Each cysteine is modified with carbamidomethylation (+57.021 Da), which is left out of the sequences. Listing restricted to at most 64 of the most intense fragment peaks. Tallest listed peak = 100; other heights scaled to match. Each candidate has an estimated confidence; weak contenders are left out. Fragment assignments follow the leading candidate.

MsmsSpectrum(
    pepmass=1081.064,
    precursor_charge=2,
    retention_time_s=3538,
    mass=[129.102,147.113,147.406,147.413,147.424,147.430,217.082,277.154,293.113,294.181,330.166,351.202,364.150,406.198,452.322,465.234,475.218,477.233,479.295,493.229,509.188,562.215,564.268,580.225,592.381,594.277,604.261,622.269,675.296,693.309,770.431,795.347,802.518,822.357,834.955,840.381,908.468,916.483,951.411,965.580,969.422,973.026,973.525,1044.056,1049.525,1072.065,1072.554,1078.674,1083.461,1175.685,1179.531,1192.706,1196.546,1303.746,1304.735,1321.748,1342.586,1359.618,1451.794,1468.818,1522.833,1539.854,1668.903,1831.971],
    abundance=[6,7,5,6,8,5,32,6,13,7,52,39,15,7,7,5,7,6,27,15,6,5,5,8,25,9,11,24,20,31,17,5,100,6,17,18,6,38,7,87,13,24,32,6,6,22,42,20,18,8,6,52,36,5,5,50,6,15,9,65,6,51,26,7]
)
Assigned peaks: 147.113: y1 +K; 294.181: y2 +F; 351.202: y3 +G; 479.295: y4 +K; 592.381: y5 +L; 802.518: y7 +PI; 965.580: y8 +Y; 1078.674: y9 +I; 1192.706: y10 +N; 1321.748: y11 +E; 1468.818: y12 +F; 1539.854: y13 +A; 770.431: y13++; 1668.903: y14 +E; 834.955: y14++; 1831.971: y15 +Y; 916.483: y15++; 973.026: y16++ +I; 217.082: b2 +SE; 330.166: b3 +I; 493.229: b4 +Y; 622.269: b5 +E; 693.309: b6 +A; 840.381: b7 +F; 969.422: b8 +E; 1083.461: b9 +N; 1196.546: b10 +I; 1359.618: b11 +Y; 129.102: y1-H2O; 277.154: y2-NH3; 1175.685: y10-NH3; 1303.746: y11-H2O; 1304.735: y11-NH3; 1451.794: y12-NH3; 1522.833: y13-NH3; 475.218: b4-H2O; 604.261: b5-H2O; 675.296: b6-H2O; 951.411: b8-H2O; 1342.586: b11-NH3; 465.234: a4; 594.277: a5; 1072.065: prec-H2O++; 1072.554: prec-NH3++; 293.113: internal-YE; 364.150: internal-YEA; 406.198: internal-EIY; 452.322: internal-PILK; 477.233: internal-IYEA; 973.525: y16++ isotope
Possible identities:
* SEIYEAFENIYPILKGFK (0.99)
Modified residues: none; Molecular formula: C104H153N21O29; Matched intensity: 93%; Neutral mass: 2160.113 Da; Residues whose order the peaks leave open: S1-E2, P12-I13

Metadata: Experimental condition: run type: standard. The peptide ions were fragmented by HCD. The peptides are synthetic standards.